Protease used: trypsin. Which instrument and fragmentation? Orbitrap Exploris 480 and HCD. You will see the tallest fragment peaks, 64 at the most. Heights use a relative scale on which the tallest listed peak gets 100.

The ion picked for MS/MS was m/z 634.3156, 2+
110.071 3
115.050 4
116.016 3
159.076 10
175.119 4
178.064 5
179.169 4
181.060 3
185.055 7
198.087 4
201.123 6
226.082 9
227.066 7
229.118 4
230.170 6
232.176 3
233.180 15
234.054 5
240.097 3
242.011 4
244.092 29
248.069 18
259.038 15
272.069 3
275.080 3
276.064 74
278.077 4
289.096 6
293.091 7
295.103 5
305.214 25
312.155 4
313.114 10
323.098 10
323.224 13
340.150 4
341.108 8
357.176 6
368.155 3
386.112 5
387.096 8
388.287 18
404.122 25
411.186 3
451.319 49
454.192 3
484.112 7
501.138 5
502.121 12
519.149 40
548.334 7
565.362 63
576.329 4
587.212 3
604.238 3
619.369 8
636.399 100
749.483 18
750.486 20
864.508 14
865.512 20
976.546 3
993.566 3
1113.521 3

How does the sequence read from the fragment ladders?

The precursor m/z of 634.3156 at charge 2+ translates to a neutral mass of 1266.617 Da.

y ladder (C-terminus first), start = water + proton (19.018):
y1 451.319: +432.301 = K(+304.21)
y2 565.362: +114.043 = N
y3 636.399: +71.037 = A
y4 749.483: +113.084 = L/I
y5 864.508: +115.025 = D
Going from the last y ion to the whole peptide (MH+): 403.12 = an unresolved gap

b ladder as read from the N-terminus, with a proton (1.007) as the base:
b2 276.064: +275.057 = tentatively C(+57.02) + D, order unknown
b3 404.122: +128.058 = Q
b4 519.149: +115.027 = D

The steps fix [275.057]QDLANK(tmtpro), where a mass stands for residues that they leave open. L is written for L/I.

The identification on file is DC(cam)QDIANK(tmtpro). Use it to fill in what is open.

275.057 Da is DC(cam), whose residues add up to 275.058.
Calculated mass 1266.620 Da; observed 1266.617 Da.

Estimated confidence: confident, 99%
Peak identities: y1 = 451.319; y2 = 565.362; y3 = 636.399; y4 = 749.483; y5 = 864.508; b2 = 276.064; b3 = 404.122; b4 = 519.149; y2-NH3 = 548.334; y3-NH3 = 619.369; b3-H2O = 386.112; b3-NH3 = 387.096; b4-H2O = 501.138; b4-NH3 = 502.121; a2 = 248.069; internal DI-CO = 201.123; internal DI = 229.118; internal QD = 244.092; internal C(cam)Q = 289.096; internal QDI = 357.176; whole tag = 305.214